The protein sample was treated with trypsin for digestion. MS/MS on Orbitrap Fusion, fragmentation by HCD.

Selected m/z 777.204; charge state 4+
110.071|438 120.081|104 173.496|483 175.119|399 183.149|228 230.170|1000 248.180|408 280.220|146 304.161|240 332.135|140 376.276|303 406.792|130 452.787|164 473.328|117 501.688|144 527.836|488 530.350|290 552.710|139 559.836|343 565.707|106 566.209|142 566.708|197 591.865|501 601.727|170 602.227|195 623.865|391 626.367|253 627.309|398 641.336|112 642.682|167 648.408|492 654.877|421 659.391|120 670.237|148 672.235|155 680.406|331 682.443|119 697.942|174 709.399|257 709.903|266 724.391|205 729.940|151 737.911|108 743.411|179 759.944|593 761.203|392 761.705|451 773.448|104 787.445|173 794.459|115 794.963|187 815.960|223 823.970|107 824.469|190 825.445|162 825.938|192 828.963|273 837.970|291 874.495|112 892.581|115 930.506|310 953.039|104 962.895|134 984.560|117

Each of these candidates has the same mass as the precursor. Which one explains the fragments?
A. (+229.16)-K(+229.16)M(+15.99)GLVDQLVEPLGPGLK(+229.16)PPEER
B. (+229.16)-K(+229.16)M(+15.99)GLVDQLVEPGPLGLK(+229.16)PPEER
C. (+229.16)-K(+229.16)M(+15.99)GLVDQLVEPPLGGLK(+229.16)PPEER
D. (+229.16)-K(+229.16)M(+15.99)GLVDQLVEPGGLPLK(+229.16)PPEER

A
Matched b and y ions by option: 14 for A, 12 for B, 12 for C and 12 for D.

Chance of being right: 99%
Peak identities: 175.119: y1 +R | 304.161: y2 +E | 627.309: y5 +PPE | 984.560: y6 +K(+229.16) | 626.367: y9²⁺ +PGL | 654.877: y10²⁺ +G | 759.944: y12²⁺ +PL | 824.469: y13²⁺ +E | 452.787: b4²⁺ | 559.836: b6²⁺ +VD | 623.865: b7²⁺ +Q | 680.406: b8²⁺ +L | 729.940: b9²⁺ +V | 794.459: b10²⁺ +E | 815.960: y13-NH3²⁺ | 761.203: p-CH4SO⁴⁺ | 230.170: whole tag | 794.963: b10²⁺ isotope